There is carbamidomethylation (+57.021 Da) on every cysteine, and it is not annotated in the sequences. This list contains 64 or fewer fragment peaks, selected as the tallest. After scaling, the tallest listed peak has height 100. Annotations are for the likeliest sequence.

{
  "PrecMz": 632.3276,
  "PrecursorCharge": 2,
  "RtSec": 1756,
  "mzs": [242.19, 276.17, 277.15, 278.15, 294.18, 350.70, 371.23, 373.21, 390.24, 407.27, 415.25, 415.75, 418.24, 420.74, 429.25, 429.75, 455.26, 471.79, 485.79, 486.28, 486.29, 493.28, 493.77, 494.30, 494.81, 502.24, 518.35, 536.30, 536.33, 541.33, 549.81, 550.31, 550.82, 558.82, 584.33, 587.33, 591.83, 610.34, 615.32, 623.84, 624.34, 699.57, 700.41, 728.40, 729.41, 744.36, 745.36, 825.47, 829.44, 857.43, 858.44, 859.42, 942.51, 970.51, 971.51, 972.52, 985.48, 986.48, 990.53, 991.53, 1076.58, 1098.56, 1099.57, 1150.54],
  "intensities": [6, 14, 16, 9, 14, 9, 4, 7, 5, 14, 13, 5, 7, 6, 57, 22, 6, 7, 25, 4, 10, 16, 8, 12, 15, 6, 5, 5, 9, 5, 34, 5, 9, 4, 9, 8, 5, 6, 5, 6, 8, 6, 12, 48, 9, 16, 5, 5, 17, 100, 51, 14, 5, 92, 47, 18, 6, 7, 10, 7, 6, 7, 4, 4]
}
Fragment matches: y2-H2O 276.17 | y2-NH3 277.15 | y2 294.18 | y3-NH3 390.24 | y3 407.27 | b7++ 429.25 | b8++ 485.79 | y4-H2O 518.35 | y4 536.33 | b9++ 549.81 | a5 587.33 | b5 615.32 | a6 700.41 | b6 728.40 | b6 isotope 729.41 | a7 829.44 | b7 857.43 | b7 isotope 858.44 | a8 942.51 | b8 970.51 | b8 isotope 971.51 | y8 990.53 | y8 isotope 991.53 | b9 1098.56 | b9 isotope 1099.57 | y9 1150.54
Proposed peptide: ICGRQIEIQF
Posterior probability: 99%
Mods: only the fixed ones
Chemical formula: C55H90N16O16S
Theoretical neutral mass: 1262.6441 Da
Precursor mass error: -2.8 ppm
Share of listed intensity explained: 66%
Cleavages seen: 7 of 9
Species: Homo sapiens
Residues the ladder does not order: G3-Q5

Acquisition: In terms of species, the sample is from Homo sapiens. Conditions of this sample: material: neural retina; clinical group: healthy (no visual impairment). The peptides result from digestion with chymotrypsin. MS instrument: timsTOF Pro 2. Expect fragment mass errors of up to 0.5 m/z.